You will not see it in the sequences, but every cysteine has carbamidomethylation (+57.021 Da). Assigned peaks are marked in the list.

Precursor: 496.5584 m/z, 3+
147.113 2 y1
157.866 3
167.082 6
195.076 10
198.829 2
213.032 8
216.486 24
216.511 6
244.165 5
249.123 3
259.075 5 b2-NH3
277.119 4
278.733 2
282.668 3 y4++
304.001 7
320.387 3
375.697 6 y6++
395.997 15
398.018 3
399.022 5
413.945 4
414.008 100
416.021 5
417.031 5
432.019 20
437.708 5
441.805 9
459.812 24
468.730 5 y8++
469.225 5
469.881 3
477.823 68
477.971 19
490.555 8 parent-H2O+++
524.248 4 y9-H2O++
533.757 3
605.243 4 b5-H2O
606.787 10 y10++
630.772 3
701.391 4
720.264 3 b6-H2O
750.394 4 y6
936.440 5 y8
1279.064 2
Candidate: QM[+15.9949]FEADADRFNK - 90%
Calculated monoisotopic mass: 1486.6511 Da; Precursor error: +1.5 ppm; Cleavages seen: 5 of 11; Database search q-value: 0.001; Measured neutral mass: 1486.653 Da

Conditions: The sample was taken from Danio rerio. The digestion used trypsin. Fragmentation by HCD; spectra measured on Q Exactive HF.